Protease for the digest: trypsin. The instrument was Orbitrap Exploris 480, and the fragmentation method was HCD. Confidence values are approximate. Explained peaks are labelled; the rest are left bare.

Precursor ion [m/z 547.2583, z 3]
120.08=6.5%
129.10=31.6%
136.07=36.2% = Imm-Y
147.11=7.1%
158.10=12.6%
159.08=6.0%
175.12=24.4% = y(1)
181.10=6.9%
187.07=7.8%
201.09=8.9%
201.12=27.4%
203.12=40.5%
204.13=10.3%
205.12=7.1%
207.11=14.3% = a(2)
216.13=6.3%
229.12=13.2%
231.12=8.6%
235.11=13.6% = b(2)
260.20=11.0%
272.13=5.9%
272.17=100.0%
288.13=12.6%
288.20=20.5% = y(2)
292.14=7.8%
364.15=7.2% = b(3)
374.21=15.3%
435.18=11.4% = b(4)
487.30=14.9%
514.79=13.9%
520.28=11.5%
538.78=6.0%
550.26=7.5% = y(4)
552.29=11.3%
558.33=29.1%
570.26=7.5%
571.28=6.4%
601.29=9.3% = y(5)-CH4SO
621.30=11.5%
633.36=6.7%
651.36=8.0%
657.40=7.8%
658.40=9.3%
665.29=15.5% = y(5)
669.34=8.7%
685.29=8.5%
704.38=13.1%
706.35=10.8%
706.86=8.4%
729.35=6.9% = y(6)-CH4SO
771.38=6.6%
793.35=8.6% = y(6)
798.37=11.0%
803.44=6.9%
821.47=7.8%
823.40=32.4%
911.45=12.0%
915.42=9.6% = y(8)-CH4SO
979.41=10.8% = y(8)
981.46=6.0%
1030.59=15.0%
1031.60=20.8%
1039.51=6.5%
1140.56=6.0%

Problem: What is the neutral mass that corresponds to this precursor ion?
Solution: Evaluating 3 × (m/z − 1.00728) gives 1638.753 Da.

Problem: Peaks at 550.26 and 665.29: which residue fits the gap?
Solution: The match is aspartate (D): gap 115.03, residue mass 115.03.

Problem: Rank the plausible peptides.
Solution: YAEALIGEQDM(ox)DLR (0.99)

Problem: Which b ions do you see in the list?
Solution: b2, b3 and b4.

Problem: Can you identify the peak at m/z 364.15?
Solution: The ion b(3) gives the peak at m/z 364.15; it corresponds to the first 3 residues (YAE), charge 1+.

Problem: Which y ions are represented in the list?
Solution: y1, y2, y4, y5, y6 and y8.